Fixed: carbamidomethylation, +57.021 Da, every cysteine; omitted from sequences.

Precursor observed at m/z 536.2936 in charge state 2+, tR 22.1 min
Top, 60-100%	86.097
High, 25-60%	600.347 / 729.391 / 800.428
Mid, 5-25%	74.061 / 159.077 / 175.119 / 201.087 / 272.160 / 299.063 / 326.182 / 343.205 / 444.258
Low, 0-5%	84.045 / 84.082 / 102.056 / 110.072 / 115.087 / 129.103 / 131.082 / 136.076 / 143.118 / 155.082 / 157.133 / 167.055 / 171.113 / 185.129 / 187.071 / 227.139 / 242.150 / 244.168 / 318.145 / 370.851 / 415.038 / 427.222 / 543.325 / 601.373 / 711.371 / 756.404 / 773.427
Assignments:
175.12 → y1 +R
444.26 → y4 +TPA
543.33 → y5 +V
600.35 → y6 +G
800.43 → y8 +AE
159.08 → b2 +TG
272.16 → b3 +I
326.18 → y3-NH3
711.37 → b8-H2O
74.06 → a1
131.08 → a2
244.17 → a3
143.12 → GI-CO internal
157.13 → IA-CO internal
171.11 → GI internal
185.13 → IA internal
187.07 → EG internal
201.09 → AE internal
242.15 → GIA internal
84.05 → imm E-H2O
86.10 → imm L/I
102.06 → imm E
Top candidate: TGIAEGVTPAR
ID confidence: 99%
PTMs: none; Precursor mass error: +0.6 ppm; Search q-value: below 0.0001; Residues whose order the peaks leave open: T1-G2, A4-E5, T8-A10

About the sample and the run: The sample was sourced from Microbacterium sp. Conditions of this sample: strain: HG3. Cleavage enzyme: trypsin. Spectra were acquired on Q Exactive HF.